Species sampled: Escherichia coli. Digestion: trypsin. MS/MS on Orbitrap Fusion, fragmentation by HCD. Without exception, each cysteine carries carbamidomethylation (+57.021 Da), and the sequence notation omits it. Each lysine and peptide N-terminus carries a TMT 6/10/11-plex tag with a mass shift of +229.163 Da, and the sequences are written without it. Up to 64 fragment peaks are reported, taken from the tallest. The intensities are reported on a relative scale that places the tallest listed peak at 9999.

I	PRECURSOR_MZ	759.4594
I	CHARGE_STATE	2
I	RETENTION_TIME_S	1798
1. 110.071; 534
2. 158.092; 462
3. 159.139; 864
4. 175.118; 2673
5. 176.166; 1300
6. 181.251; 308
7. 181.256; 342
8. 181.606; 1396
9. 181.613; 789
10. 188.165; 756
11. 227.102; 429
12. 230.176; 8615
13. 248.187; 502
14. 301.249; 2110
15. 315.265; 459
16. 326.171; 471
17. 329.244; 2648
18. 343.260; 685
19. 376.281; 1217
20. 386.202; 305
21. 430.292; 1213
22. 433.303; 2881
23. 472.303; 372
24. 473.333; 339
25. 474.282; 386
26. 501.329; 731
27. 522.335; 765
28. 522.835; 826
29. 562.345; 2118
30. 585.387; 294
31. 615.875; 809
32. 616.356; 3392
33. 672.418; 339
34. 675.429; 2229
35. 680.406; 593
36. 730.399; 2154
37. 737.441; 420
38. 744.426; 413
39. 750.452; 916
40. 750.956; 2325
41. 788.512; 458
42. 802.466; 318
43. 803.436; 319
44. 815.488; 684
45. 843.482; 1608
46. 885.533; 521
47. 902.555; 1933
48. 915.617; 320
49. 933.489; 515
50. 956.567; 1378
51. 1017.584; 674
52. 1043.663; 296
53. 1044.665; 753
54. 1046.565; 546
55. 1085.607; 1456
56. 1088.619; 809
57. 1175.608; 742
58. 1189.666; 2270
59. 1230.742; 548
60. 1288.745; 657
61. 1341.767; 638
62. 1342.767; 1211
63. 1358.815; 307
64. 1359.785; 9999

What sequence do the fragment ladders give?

Precursor neutral mass is 1516.904 Da (m/z 759.4594, charge state 2+).

The y ions, taken from the C-terminus, build up from water plus a proton (19.018):
y1 376.281: +357.263 = K(+229.16)
y2 433.303: +57.022 = G
y3 562.345: +129.042 = E
y4 675.429: +113.084 = L/I
y5 788.512: +113.083 = L/I
y6 902.555: +114.043 = N
y7 1017.584: +115.029 = D
y8 1088.619: +71.035 = A
y9 1189.666: +101.047 = T
What is left from the last y ion to MH+: 328.25 = V with the terminal +229.16

b series, read from the N-terminus, beginning at a proton (1.007):
b1 329.244: +328.237 = V with the terminal +229.16
b2 430.292: +101.048 = T
b3 501.329: +71.037 = A
b4 616.356: +115.027 = D
b5 730.399: +114.043 = N
b6 843.482: +113.083 = L/I
b7 956.567: +113.085 = L/I
b8 1085.607: +129.040 = E
What remains between the final b ion and the whole peptide (MH+, less water)? 414.29 = perhaps G + K(+229.16) (order unknown)

The peptide assignment is VTADNILEGK, for which the calculated mass is 1516.887 Da. The masses do not tell L from I, so that choice is not read from the ladders.

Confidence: very high
Peak identities: 376.281 y1; 433.303 y2; 562.345 y3; 675.429 y4; 788.512 y5; 902.555 y6; 1017.584 y7; 1088.619 y8; 1189.666 y9; 329.244 b1; 430.292 b2; 501.329 b3; 616.356 b4; 730.399 b5; 843.482 b6; 956.567 b7; 1085.607 b8; 885.533 y6-NH3; 301.249 a1; 473.333 a3; 815.488 a6; 750.452 prec-H2O 2+; 750.956 prec-NH3 2+